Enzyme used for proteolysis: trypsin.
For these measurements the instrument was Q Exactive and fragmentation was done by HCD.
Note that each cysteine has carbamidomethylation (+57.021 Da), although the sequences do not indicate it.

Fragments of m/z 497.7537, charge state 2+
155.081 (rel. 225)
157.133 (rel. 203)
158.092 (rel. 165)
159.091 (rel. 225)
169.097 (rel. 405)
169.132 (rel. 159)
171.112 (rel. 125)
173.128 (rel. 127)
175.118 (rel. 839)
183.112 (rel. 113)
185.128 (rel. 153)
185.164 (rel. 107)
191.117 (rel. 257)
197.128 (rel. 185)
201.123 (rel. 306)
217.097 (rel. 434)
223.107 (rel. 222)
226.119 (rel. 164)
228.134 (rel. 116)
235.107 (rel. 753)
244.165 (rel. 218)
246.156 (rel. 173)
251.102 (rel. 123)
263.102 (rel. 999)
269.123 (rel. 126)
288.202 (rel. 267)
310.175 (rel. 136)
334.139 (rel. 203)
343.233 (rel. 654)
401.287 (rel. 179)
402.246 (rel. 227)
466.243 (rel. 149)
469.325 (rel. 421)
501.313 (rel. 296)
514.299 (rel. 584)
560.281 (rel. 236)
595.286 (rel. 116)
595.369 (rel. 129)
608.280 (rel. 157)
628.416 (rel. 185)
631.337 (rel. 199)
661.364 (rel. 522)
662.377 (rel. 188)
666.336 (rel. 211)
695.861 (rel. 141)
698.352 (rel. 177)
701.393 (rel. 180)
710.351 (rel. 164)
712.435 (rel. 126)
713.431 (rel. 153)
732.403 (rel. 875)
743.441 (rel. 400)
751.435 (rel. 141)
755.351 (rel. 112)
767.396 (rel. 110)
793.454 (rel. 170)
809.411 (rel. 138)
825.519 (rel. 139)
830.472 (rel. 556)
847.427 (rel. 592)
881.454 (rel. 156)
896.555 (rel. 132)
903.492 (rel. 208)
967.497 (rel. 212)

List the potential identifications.
- FDAFGNPVK, probability 99%

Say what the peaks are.
263.10 (b2), 732.40 (y7), 235.11 (a2), 343.23 (y3), 847.43 (y8), 514.30 (y5), 661.36 (y6), 334.14 (b3), 269.12 (int. GNP)
Probably mixed in: YSDNLILR/2 at m/z 497.27, with 175.12 (y1), 251.10 (b2), 288.20 (y2), 401.29 (y3), 628.42 (y5), 743.44 (y6), 830.47 (y7)